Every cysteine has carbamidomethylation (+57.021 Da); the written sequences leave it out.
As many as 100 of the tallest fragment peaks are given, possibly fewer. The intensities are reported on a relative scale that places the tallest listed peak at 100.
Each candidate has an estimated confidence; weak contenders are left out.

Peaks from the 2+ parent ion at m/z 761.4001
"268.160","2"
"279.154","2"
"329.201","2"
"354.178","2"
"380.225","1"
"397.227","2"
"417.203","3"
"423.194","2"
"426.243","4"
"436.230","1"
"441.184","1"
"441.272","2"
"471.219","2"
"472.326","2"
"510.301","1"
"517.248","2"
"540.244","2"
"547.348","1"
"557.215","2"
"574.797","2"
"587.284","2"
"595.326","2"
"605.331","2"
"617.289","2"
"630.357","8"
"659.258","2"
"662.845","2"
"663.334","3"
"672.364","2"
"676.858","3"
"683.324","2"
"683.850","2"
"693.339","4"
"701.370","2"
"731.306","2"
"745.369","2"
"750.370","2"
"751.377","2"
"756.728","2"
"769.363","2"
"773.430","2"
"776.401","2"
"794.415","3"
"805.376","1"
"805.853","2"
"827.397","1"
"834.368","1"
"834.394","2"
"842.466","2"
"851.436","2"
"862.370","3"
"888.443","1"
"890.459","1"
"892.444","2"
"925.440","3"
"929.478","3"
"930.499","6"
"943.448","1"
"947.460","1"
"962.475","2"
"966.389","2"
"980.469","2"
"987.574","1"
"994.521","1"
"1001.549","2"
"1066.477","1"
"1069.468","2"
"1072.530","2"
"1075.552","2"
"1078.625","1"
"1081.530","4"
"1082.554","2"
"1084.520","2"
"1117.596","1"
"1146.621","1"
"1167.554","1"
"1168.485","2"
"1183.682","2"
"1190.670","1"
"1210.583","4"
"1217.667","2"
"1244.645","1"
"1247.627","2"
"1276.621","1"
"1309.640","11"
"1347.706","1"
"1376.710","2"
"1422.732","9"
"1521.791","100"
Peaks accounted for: y10 = 980.469; y11 = 1081.530; y12 = 1210.583; y13 = 1309.640; y14 = 1422.732; b4 = 441.272; b6 = 693.339; b7 = 750.370; b13 = 1244.645; y10-18 = 962.475; precursor = 1521.791
ID: VLVETEGPAGVAVMK + a sodium ion in place of a proton (+21.982 Da) (site open)
Conf.: 0.40
Other possibilities: anything else (prob. 0.60)

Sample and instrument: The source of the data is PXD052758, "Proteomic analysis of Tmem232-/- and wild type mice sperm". Origin (species): Mus musculus. The sample: material: sperm from caudal epididymis; time: 8 weeks old; multiplexed genotypes: Tmem232 knockout and wild type. Proteolytic enzyme: trypsin. Measurements were performed with timsTOF Pro as the instrument. Note that fragments of known charge are reported as if singly charged.